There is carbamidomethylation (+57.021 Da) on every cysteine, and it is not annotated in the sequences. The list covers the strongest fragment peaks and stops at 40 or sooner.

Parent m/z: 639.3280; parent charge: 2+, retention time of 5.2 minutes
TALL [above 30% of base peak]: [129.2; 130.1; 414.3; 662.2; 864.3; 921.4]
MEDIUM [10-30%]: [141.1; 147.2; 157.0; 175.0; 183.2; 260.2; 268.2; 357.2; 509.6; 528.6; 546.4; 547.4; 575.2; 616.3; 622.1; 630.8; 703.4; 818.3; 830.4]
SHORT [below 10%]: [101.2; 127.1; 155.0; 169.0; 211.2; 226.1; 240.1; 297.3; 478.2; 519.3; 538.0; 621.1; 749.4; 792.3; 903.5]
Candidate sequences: {"RQYVDSDGPLK": "confident"}
Elemental formula: C55H88N16O19; Matched intensity: 60%
Explained peaks: 147.2 is y1; 260.2 is y2; 357.2 is y3; 414.3 is y4; 616.3 is y6; 830.4 is y8; 662.2 is b5; 749.4 is b6; 864.3 is b7; 921.4 is b8; 268.2 is b2-17; 903.5 is b8-18; 129.2 is a1; 519.3 is a4

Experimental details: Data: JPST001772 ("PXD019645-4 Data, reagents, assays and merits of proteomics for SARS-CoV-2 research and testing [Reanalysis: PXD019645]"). Enzyme used for proteolysis: trypsin. Acquired on Orbitrap Fusion Lumos. Fragment m/z values are accurate only to about 0.5.